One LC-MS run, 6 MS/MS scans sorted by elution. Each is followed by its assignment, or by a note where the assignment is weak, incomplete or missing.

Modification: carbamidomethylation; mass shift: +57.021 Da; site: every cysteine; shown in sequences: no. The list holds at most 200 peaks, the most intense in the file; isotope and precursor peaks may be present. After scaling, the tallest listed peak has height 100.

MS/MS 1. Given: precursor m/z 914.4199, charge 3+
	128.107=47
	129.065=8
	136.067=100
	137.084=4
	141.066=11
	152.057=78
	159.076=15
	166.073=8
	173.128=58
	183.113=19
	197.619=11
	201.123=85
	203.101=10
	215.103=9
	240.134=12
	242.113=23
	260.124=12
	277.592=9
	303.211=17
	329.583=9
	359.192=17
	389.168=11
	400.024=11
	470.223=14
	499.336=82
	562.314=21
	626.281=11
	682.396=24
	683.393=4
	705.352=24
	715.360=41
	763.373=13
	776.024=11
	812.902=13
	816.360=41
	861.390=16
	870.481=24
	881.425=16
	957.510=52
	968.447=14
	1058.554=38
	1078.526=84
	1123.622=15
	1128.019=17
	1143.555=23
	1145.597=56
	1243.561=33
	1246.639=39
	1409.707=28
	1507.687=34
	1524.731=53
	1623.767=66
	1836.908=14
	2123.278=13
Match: VTGTEGSSSTLVDYTSTSSTGGS[Phospho]PVRK (almost certain, 98%)
Peak labels: 303.211 (y2), 499.336 (y4), 881.425 (y8), 968.447 (y9), 1243.561 (y12), 1507.687 (y14), 861.390 (y16^2+), 201.123 (b2), 359.192 (b4), 705.352 (y6-H2O), 682.396 (y7-H3PO4), 870.481 (y9-H3PO4), 957.510 (y10-H3PO4), 1058.554 (y11-H3PO4), 1145.597 (y12-H3PO4), 1246.639 (y13-H3PO4), 1409.707 (y14-H3PO4), 1524.731 (y15-H3PO4), 1078.526 (y22-H3PO4^2+), 183.113 (b2-H2O), 240.134 (b3-H2O), 470.223 (b5-H2O), 173.128 (a2), 141.066 (int. TG-H2O), 159.076 (int. TG), 215.103 (int. VD), 242.113 (int. TGT-H2O), 260.124 (int. TGT), 389.168 (int. TGTE), 683.393 (y7-H3PO4 M+1)

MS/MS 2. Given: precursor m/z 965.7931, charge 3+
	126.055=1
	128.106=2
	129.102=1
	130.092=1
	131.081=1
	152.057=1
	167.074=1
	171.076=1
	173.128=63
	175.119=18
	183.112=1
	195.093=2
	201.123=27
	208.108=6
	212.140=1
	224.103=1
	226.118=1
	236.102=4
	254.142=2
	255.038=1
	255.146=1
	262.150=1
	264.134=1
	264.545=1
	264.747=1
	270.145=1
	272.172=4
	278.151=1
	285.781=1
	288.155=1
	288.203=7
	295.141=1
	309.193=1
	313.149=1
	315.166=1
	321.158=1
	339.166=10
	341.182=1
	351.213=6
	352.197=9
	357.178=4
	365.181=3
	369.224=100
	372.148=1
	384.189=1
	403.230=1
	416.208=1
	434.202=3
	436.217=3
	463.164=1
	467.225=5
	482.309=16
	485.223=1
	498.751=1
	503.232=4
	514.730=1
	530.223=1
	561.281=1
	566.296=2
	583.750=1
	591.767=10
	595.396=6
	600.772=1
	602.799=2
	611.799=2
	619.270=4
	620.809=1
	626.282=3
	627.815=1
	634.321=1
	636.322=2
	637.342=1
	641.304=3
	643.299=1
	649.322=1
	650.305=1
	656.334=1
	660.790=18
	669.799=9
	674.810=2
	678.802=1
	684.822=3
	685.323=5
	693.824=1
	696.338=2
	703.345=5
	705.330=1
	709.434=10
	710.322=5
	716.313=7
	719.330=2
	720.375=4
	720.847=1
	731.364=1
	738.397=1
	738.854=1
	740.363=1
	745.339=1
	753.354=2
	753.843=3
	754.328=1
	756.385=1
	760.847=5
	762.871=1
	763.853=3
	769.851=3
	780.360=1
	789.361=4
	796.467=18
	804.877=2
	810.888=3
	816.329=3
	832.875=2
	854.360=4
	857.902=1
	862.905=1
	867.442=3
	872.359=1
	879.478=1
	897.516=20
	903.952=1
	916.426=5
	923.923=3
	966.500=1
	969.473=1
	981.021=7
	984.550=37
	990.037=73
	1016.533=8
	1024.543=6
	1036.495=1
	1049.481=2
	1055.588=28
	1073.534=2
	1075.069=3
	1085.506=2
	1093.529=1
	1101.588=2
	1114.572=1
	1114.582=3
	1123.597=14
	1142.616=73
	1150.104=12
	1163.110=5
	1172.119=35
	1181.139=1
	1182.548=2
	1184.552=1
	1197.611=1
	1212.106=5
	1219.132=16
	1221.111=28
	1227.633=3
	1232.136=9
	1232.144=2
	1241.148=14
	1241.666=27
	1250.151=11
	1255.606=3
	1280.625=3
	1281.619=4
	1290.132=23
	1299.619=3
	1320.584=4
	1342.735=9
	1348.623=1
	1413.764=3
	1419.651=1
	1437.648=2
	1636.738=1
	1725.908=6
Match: TVSS[Phospho]PPTS[Phospho]PRPGSAATVSASTSNIIPPR (highly likely, 85%); else TVS[Phospho]SPPTS[Phospho]PRPGSAATVSASTSNIIPPR (less likely, 10%)
Peak labels for the leading candidate: 175.119 (y1), 272.172 (y2), 369.224 (y3), 482.309 (y4), 595.396 (y5), 709.434 (y6), 796.467 (y7), 897.516 (y8), 984.550 (y9), 1055.588 (y10), 1142.616 (y11), 1342.735 (y13), 1413.764 (y14), 1725.908 (y18), 990.037 (y20^2+), 1073.534 (y21^2+), 1221.111 (y24^2+), 201.123 (b2), 288.155 (b3), 351.213 (y3-H2O), 352.197 (y3-NH3), 1024.543 (y21-H3PO4^2+), 1075.069 (y22-H3PO4^2+), 1123.597 (y23-H3PO4^2+), 1172.119 (y24-H3PO4^2+), 1212.106 (y24-H2O^2+), 183.112 (b2-H2O), 270.145 (b3-H2O), 357.178 (b4-H3PO4), 173.128 (a2), 255.038 (int. SS[Phospho]), 313.149 (int. PGSA), 315.166 (int. SNI), 384.189 (int. PGSAA), 716.313 (int. PPTS[Phospho]PR)

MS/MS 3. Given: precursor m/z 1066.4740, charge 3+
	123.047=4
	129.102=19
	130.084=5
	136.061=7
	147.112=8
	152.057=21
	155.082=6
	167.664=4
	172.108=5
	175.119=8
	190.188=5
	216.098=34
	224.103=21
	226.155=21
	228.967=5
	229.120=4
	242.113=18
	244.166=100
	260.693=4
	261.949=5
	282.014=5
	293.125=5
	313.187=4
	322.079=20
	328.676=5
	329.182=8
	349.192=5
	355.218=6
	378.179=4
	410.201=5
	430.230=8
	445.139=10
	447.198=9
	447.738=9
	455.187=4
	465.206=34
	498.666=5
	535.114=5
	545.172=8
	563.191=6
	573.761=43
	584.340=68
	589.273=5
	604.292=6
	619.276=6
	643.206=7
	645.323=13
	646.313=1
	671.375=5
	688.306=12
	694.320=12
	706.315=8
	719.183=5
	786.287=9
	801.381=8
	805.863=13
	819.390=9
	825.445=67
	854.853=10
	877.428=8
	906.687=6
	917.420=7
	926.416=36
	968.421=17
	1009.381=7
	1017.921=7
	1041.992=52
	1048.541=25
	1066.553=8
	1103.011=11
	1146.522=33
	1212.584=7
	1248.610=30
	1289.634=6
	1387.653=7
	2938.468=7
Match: TNLTSQSSTTNLPGSPGS[Phospho]PGSPGS[Phospho]PGSPGSVPK (highly likely, 85%)
Peak labels: 147.112 (y1), 244.166 (y2), 584.340 (y6), 671.375 (y7), 825.445 (y9), 1146.522 (y12), 573.761 (y12^2+), 694.320 (y15^2+), 854.853 (y18^2+), 216.098 (b2), 329.182 (b3), 430.230 (b4), 645.323 (b6), 819.390 (b8), 1248.610 (b12), 129.102 (y1-H2O), 130.084 (y1-NH3), 226.155 (y2-H2O), 447.738 (y10-H3PO4^2+), 1048.541 (y12-H3PO4), 1289.634 (y15-H3PO4), 805.863 (y18-H3PO4^2+), 926.416 (y21-H3PO4^2+), 801.381 (b8-H2O), 155.082 (int. PG), 224.103 (int. PGS-H2O), 242.113 (int. PGS), 322.079 (int. PGS[Phospho]), 563.191 (int. PGSPGS[Phospho])

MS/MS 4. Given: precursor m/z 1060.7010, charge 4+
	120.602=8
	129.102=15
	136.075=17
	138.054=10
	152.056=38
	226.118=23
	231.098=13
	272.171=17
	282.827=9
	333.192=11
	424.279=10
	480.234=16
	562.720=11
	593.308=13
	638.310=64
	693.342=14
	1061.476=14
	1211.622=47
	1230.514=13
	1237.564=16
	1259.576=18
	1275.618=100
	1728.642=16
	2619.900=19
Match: YGTELNQGDMKPPS[Phospho]YDSDEGNETEVQPQQNSQLM[Oxidation]WK (less likely, 20%); else YGTELNQGDMKPPSYDS[Phospho]DEGNETEVQPQQNSQLM[Oxidation]WK (less likely, 20%); else YGTELNQGDMKPPSYDSDEGNET[Phospho]EVQPQQNSQLM[Oxidation]WK (less likely, 10%)
Peak labels for the leading candidate: 333.192 (y2), 480.234 (y3), 593.308 (y4), 1275.618 (y10), 638.310 (y10^2+), 1237.564 (b11), 129.102 (y1-H2O), 1211.622 (y10-CH4SO), 693.342 (y11-H2O^2+), 226.118 (int. QP), 231.098 (int. TE), 136.075 (imm. Y)

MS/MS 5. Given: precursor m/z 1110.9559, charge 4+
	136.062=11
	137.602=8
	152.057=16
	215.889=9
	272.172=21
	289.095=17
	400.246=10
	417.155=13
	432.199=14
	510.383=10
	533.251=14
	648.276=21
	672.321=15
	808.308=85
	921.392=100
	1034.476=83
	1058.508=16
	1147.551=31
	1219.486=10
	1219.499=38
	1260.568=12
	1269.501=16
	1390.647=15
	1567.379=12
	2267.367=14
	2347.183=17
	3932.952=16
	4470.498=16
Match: KGEEEVTAVDGYET[Phospho]DHQDYCEVCQQGGEIILCDTCPR (about even, 60%); else KGEEEVT[Phospho]AVDGYETDHQDYCEVCQQGGEIILCDTCPR (less likely, 20%); else KGEEEVTAVDGYETDHQDY[Phospho]CEVCQQGGEIILCDTCPR (less likely, 5%)
Peak labels for the leading candidate: 272.172 (y2), 432.199 (y3), 533.251 (y4), 648.276 (y5), 808.308 (y6), 921.392 (y7), 1034.476 (y8), 1147.551 (y9), 1390.647 (y12), 672.321 (b6), 1058.508 (b10), 1260.568 (b12-H2O), 1219.486 (b21-H3PO4^2+), 289.095 (int. CQ), 417.155 (int. CQQ)

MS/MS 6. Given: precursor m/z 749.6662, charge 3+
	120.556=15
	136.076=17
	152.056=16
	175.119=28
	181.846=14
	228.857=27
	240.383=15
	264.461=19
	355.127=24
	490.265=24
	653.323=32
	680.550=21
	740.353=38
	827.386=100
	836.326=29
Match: VSGS[Phospho]PEQAVEENLSSYSLDR (more likely than not, 70%); else VS[Phospho]GSPEQAVEENLSSYSLDR (less likely, 20%)
Peak labels for the leading candidate: 175.119 (y1), 490.265 (y4), 653.323 (y5), 740.353 (y6), 827.386 (y7), 836.326 (b8), 136.076 (imm. Y)

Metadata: organism=Homo sapiens. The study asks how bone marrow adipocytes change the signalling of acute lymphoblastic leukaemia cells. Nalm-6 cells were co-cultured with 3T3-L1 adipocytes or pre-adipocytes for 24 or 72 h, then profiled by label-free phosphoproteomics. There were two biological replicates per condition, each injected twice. Recorded for this sample: strain: Nalm-6; material: leukaemia cells isolated from co-culture; health: acute lymphoblastic leukaemia; medium: RPMI 1640 with 10% FBS; extract: phosphopeptides (TiO2 enrichment). Proteolysis was carried out with trypsin. Instrument of acquisition: Q Exactive.